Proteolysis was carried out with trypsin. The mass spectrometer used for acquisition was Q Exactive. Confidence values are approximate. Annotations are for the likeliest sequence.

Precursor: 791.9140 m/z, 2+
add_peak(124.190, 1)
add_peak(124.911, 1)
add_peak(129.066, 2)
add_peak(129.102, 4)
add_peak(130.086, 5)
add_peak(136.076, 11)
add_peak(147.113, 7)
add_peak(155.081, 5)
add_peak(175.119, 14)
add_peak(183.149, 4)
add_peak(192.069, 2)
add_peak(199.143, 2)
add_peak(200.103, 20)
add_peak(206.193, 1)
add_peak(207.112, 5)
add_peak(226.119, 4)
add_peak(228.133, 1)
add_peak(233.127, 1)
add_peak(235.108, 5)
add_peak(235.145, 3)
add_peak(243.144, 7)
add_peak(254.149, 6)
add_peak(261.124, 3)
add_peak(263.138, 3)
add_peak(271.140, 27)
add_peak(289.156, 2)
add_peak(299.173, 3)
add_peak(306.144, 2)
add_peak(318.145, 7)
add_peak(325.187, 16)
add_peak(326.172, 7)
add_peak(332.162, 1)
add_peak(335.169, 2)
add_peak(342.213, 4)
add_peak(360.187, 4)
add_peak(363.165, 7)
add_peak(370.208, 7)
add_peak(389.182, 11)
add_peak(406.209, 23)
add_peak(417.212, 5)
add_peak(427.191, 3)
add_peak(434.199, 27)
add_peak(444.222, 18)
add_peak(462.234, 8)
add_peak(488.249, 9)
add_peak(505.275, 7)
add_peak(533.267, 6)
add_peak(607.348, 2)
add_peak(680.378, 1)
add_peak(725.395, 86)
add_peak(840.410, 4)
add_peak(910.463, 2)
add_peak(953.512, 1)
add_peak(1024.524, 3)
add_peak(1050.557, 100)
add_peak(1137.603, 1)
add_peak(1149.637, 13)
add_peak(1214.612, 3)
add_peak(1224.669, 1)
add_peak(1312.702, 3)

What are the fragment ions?
175.119  y1 +R
444.222  y4 +PGD
725.395  y7 +PAL
840.410  y8 +D
953.512  y9 +L
1050.557  y10 +P
1149.637  y11 +V
1312.702  y12 +Y
129.066  b2 +AG
200.103  b3 +A
271.140  b4 +A
434.199  b5 +Y
533.267  b6 +V
427.191  y4-17
243.144  a4
406.209  a5
505.275  a6
155.081  internal PG
207.112  internal AY-28
235.108  internal AY
235.145  internal YV-28
263.138  internal YV
306.144  internal AAY
326.172  internal PLD
363.165  internal GAAY
607.348  internal PLDPAL
136.076  imm(Y)

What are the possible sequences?
AGAAYVPLDPALPGDR
Match probability: 0.99
Other candidates: none close

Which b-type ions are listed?
b2, b3, b4, b5 and b6.

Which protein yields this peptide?
Surfactin synthase subunit 2 (srfAB, Q04747), residues 538 to 553.

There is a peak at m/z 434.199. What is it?
m/z 434.199, ion b5, the first 5 residues (AGAAY), charge 1+.